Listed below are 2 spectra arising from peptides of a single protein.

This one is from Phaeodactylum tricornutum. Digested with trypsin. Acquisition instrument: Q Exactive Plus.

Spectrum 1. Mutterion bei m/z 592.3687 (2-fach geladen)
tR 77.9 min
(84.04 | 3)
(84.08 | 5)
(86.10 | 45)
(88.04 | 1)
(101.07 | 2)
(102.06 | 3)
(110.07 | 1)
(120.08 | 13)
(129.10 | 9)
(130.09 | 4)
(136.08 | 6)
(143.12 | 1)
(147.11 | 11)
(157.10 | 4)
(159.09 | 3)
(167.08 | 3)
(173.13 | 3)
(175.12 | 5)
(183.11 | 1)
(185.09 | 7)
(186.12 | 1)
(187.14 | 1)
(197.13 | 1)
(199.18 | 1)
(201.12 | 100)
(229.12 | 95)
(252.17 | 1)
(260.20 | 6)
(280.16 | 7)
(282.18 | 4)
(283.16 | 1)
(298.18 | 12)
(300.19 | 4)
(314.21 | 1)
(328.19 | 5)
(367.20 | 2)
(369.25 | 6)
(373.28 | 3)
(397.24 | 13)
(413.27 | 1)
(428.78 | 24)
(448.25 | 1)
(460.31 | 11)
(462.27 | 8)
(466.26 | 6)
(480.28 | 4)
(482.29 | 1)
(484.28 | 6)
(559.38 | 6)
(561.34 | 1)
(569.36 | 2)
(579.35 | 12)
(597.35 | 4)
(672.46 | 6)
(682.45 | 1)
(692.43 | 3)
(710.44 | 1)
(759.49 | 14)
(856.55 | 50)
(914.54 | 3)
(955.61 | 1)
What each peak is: 147.11 (y1 +K); 260.20 (y2 +L); 373.28 (y3 +I); 460.31 (y4 +S); 559.38 (y5 +V); 672.46 (y6 +L); 759.49 (y7 +S); 856.55 (y8 +P); 428.78 (y8(2+)); 955.61 (y9 +V); 229.12 (b2 +DL); 328.19 (b3 +V); 129.10 (y1-H2O); 130.09 (y1-NH3); 88.04 (a1); 201.12 (a2); 300.19 (a3); 157.10 (internal-PS-CO); 167.08 (internal-PS-H2O); 185.09 (internal-PS); 197.13 (internal-VP); 280.16 (internal-PSL-H2O); 298.18 (internal-PSL); 314.21 (internal-SIL); 397.24 (internal-LVPS); 413.27 (internal-LVSI); 484.28 (internal-PSLVS); 597.35 (internal-PSLVSI); 84.08 (Imm-K-NH3); 86.10 (Imm-L/I)
First choice: DLVPSLVSILK
P(correct): 99%
Other contenders: n/a

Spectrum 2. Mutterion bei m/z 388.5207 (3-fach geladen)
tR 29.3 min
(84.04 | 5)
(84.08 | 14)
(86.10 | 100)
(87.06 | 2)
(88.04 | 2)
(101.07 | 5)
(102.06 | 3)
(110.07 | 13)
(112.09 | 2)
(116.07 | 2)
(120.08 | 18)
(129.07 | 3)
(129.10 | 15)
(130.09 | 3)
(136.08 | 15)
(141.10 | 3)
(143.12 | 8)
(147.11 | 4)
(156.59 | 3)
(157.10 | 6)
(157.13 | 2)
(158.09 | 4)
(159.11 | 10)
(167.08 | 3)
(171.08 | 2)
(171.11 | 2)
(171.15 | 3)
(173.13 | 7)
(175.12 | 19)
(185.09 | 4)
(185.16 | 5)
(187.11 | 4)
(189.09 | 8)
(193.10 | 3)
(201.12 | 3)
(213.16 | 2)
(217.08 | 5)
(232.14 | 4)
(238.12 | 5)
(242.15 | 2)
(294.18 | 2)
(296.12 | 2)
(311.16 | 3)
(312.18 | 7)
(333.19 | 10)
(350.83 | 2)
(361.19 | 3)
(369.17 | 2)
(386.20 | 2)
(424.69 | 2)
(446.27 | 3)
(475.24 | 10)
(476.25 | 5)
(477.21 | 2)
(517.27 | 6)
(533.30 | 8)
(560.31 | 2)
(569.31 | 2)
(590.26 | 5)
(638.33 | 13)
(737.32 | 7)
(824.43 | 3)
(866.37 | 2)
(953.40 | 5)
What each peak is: 175.12 (y1 +R); 312.18 (y2 +H); 156.59 (y2(2+)); 475.24 (y3 +Y); 238.12 (y3(2+)); 590.26 (y4 +D); 369.17 (y5(2+) +F); 866.37 (y6 +E); 953.40 (y7 +S); 477.21 (y7(2+)); 350.83 (y8(3+) +P); 158.09 (y1-NH3); 424.69 (y6-H2O(2+)); 157.10 (internal-PS-CO); 167.08 (internal-PS-H2O); 185.09 (internal-PS); 189.09 (internal-SE-CO); 217.08 (internal-SE); 84.04 (Imm-E-H2O); 86.10 (Imm-L/I); 88.04 (Imm-D); 102.06 (Imm-E); 110.07 (Imm-H); 112.09 (Imm-R-NH3); 120.08 (Imm-F); 136.08 (Imm-Y)
First choice: LPSEFDYHR
P(correct): 99%
Other contenders: n/a
Likely also present: KPSGFISITGR, charge 3, m/z 388.22; its peaks: 232.14 (y2); 333.19 (y3); 446.27 (y4); 517.27 (b5); 533.30 (y5)

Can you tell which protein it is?
Clathrin/coatomer adaptor adaptin-like N-terminal domain-containing protein (PTTT1_LOCUS17244, A0A8J9X3R0).

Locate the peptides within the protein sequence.
DLVPSLVSILK (230-240), LPSEFDYHR (247-255).

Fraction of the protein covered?
20 of 450 residues; coverage 4%.